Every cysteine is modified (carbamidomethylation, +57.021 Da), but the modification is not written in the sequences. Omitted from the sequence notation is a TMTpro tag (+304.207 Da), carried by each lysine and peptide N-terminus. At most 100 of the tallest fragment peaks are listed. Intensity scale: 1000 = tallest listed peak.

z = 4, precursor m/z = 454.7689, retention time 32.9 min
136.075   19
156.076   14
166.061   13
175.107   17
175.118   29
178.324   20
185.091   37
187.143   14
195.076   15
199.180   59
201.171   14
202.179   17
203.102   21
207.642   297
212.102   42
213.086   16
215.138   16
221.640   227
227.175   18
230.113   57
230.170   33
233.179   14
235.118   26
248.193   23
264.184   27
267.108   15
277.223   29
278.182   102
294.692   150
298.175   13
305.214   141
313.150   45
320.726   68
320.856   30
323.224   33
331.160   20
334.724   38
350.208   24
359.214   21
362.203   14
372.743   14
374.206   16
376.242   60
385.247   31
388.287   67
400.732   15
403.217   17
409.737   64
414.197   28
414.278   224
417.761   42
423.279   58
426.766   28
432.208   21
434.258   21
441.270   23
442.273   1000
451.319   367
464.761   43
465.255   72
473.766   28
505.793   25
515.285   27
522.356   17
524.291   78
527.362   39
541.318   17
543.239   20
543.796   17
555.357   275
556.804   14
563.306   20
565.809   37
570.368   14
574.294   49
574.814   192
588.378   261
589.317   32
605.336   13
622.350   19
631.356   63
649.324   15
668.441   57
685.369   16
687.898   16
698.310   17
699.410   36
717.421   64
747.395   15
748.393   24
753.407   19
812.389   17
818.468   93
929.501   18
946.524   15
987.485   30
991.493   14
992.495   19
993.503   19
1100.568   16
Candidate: HLITTQTEHK
Confidence in the match: very strong
PTMs: only the fixed ones; Chemical formula: C68[13C]14H136N18[15N]4O23; Theoretical neutral mass: 1815.0500 Da; Error: -1.9 ppm; Bond coverage: 9 of 9; Species: Homo sapiens; Order not fixed by the main ion series: none
Interpreted peaks:
| m/z | ion |
|---|---|
| 175.107 | internal TT-CO |
| 185.091 | internal TT-H2O |
| 187.143 | internal IT-CO |
| 199.180 | internal LI-CO |
| 203.102 | internal TT |
| 212.102 | internal TQ-H2O |
| 215.138 | internal IT |
| 221.640 | b1++ |
| 227.175 | internal LI |
| 230.113 | internal TQ |
| 267.108 | internal EH |
| 278.182 | b2++ |
| 294.692 | y2++ |
| 305.214 | cleaved tag |
| 313.150 | internal TTQ-H2O |
| 331.160 | internal TTQ |
| 334.724 | b3++ |
| 350.208 | y3-H2O++ |
| 359.214 | y3++ |
| 376.242 | b4-H2O++ |
| 385.247 | b4++ |
| 400.732 | y4-H2O++ |
| 409.737 | y4++ |
| 414.278 | a1 |
| 426.766 | b5-H2O++ |
| 432.208 | internal TTQT |
| 442.273 | b1 |
| 451.319 | y1 |
| 464.761 | y5-H2O++ |
| 465.255 | y5-NH3++ |
| 473.766 | y5++ |
| 515.285 | y6-H2O++ |
| 524.291 | y6++ |
| 527.362 | a2 |
| 541.318 | b7-H2O++ |
| 555.357 | b2 |
| 565.809 | y7-H2O++ |
| 570.368 | y2-H2O |
| 574.814 | y7++ |
| 588.378 | y2 |
| 622.350 | y8-H2O++ |
| 631.356 | y8++ |
| 668.441 | b3 |
| 687.898 | y9++ |
| 699.410 | y3-H2O |
| 717.421 | y3 |
| 818.468 | y4 |
| 929.501 | y5-NH3 |
| 946.524 | y5 |

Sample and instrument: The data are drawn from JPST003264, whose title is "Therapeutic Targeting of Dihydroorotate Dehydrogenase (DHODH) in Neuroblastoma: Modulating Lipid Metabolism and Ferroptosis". Taxon: Homo sapiens. Sample conditions: strain: SK-N-BE(2)C; material: cells; medium: DMEM with 10% fetal bovine serum; mixed conditions: Regorafenib vs DMSO vehicle, DHODH shRNA knockdown vs LacZ control; fraction: fraction 7. Protein cleavage by trypsin. Instrument and fragmentation method: Orbitrap Fusion Lumos, HCD.